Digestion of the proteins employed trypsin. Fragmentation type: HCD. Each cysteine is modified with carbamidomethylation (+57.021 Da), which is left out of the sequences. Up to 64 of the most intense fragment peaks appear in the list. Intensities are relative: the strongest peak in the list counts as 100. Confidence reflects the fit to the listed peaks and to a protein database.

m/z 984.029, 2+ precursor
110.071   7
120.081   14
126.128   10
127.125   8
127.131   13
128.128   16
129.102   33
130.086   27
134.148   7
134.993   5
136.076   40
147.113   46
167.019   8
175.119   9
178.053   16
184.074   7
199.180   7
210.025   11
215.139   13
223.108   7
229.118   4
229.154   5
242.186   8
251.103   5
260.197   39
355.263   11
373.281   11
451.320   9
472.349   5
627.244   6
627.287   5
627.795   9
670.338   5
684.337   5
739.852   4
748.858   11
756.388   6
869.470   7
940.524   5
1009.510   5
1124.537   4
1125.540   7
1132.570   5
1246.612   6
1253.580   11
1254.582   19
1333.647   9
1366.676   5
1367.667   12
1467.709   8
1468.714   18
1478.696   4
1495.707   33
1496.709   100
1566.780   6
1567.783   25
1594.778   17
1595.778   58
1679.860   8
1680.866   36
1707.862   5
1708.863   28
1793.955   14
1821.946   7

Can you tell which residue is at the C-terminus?
Lysine, written K.

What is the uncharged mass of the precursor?
1966.043 Da; that is (m/z − 1.00728) times 2.

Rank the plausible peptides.
YSNFDILRDELEVILK
Conf.: 99%
Other contenders: none close

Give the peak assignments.
147.11 = y1 +K, 260.20 = y2 +L, 373.28 = y3 +I, 472.35 = y4 +V, 251.10 = b2 +YS, 627.24 = b5 +NFD, 1009.51 = b8 +ILR, 1124.54 = b9 +D, 1253.58 = b10 +E, 1366.68 = b11 +L, 1495.71 = b12 +E, 1594.78 = b13 +V, 1707.86 = b14 +I, 129.10 = y1-H2O, 130.09 = y1-NH3, 242.19 = y2-H2O, 223.11 = a2, 1467.71 = a12, 1566.78 = a13, 1679.86 = a14, 120.08 = immonium F, 136.08 = immonium Y

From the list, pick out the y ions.
y1, y2, y3 and y4.

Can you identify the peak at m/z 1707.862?
That peak, m/z 1707.862, is b14: the first 14 residues (YSNFDILRDELEVI), charge 1+.

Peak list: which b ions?
b2, b5, b8, b9, b10, b11, b12, b13 and b14.

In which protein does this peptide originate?
Neprilysin (Mme, Q61391, Mus musculus), residues 104 to 119.